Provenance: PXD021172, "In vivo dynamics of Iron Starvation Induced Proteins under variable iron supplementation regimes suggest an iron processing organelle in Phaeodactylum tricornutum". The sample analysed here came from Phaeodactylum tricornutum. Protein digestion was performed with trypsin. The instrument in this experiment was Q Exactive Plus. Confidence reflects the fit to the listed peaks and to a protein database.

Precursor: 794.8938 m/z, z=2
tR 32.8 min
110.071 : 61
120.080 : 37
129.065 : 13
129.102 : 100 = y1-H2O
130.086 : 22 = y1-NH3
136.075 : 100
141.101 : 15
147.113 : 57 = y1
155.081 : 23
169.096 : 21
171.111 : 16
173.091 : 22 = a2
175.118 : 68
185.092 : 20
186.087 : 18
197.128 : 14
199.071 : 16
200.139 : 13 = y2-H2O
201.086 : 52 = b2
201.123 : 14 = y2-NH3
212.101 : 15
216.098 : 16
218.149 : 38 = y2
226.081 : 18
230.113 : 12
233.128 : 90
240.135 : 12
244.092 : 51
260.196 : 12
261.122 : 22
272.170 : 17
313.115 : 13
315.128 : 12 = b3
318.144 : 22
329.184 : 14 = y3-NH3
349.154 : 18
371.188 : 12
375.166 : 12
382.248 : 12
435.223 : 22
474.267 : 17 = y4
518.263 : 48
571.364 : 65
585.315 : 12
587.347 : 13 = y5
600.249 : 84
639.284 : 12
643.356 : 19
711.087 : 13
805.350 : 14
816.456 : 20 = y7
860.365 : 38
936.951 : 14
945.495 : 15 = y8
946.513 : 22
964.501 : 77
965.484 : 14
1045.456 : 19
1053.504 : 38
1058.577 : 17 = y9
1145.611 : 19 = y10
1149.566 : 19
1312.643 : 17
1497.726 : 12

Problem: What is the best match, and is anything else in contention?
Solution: AENESLETQLQQAK (99%)

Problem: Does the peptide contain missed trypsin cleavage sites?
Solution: Count: 0.